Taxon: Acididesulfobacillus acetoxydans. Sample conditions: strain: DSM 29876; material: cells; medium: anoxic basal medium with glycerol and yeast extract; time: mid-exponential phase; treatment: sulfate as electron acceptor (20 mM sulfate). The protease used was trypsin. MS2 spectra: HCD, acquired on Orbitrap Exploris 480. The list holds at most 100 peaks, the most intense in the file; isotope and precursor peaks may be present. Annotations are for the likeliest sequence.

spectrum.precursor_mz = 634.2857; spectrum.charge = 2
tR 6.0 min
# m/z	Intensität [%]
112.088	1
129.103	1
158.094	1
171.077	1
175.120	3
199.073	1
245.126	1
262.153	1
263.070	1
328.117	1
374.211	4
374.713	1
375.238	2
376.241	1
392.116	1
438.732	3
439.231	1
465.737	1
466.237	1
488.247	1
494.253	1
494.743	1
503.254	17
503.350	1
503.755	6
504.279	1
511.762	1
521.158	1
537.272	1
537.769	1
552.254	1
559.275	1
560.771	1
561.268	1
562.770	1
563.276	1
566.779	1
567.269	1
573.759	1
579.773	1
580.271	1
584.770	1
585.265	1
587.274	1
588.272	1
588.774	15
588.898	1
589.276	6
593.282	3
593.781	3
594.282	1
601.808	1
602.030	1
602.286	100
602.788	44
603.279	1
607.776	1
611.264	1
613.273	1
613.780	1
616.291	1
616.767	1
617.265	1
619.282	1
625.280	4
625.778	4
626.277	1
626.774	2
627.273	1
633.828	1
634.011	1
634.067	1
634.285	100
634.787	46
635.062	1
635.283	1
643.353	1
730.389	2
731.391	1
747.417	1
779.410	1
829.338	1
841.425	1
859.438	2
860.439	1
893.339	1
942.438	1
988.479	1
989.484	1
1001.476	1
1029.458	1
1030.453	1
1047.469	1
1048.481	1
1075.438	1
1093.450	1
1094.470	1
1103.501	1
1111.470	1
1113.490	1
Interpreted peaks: 175.120 (y1 +R), 262.153 (y2 +S), 375.238 (y3 +L), 504.279 (y4 +E), 747.417 (y6 +SR), 374.211 (y6^2), 438.732 (y7^2 +E), 503.254 (y8^2 +E), 560.771 (y9^2 +D), 263.070 (b2 +M(ox)D), 392.116 (b3 +E), 521.158 (b4 +E), 893.339 (b7 +SRE), 1093.450 (b9 +LS), 158.094 (y1-NH3), 245.126 (y2-NH3), 643.353 (y5-NH3), 730.389 (y6-NH3), 859.438 (y7-NH3), 988.479 (y8-NH3), 494.253 (y8-H2O^2), 494.743 (y8-NH3^2), 1103.501 (y9-NH3), 552.254 (y9-NH3^2), 199.073 (b2-CH4SO), 328.117 (b3-CH4SO), 829.338 (b7-CH4SO), 1029.458 (b9-CH4SO), 1075.438 (b9-H2O), 602.286 (precursor-CH4SO^2), 625.280 (precursor-H2O^2), 634.285 (precursor^2), 112.088 (imm R-NH3), 374.713 (y6^2 isotope), 376.241 (y3 isotope), 439.231 (y7^2 isotope), 503.755 (y8^2 isotope), 561.268 (y9^2 isotope), 602.788 (precursor-CH4SO^2 isotope), 625.778 (precursor-H2O^2 isotope), 626.277 (precursor-H2O^2 2nd isotope), 634.787 (precursor^2 isotope), 635.283 (precursor^2 2nd isotope), 731.391 (y6-NH3 isotope), 860.439 (y7-NH3 isotope), 989.484 (y8-NH3 isotope), 1030.453 (b9-CH4SO isotope)
Hits:
1. M(ox)DEESRELSR (prob. 99%)
Modified residues: oxidation on M1
Source protein: Sporulation stage V, protein R (DEACI_1902, A0A8S0W329)
Precursor neutral mass: 1266.557 Da